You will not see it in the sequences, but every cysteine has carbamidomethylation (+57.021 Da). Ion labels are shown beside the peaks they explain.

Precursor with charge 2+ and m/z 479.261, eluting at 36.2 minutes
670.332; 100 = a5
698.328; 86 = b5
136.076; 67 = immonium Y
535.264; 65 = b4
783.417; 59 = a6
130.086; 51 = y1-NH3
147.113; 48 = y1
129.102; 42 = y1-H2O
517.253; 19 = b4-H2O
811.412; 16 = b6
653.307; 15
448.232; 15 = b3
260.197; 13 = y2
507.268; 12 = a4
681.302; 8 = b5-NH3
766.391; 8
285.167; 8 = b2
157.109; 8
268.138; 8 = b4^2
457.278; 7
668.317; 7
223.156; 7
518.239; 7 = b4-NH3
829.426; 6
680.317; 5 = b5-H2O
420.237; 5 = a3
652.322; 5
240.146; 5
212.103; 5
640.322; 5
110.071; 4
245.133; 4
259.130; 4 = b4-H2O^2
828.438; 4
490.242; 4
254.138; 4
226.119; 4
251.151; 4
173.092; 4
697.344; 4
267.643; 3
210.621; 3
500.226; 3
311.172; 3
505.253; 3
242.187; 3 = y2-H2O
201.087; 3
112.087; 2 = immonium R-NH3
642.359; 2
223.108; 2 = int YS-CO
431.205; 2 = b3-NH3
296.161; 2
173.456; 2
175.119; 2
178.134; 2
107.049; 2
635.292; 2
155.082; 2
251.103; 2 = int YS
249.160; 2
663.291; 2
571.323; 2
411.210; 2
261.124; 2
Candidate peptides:
1) RQYSYLK, 99%
Modifications: none | Theoretical neutral mass: 956.5080 Da | Explained intensity: 81% | Backbone bonds with an ion: 5 of 6 | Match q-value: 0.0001 | Protein's organism: Fusobacterium nucleatum | Observed mass: 956.507 Da | Stretches of unproven order: R1-Q2

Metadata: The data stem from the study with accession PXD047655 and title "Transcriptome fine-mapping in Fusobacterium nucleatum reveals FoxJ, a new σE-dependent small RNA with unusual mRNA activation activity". This sample is of Fusobacterium nucleatum subsp. nucleatum ATCC 23726 origin. Conditions of this sample: strain: ATCC 23726; material: cells; genome: NZ_CP028109.1. Proteins were cut into peptides with trypsin. Acquisition details: instrument Orbitrap Fusion, fragmentation HCD.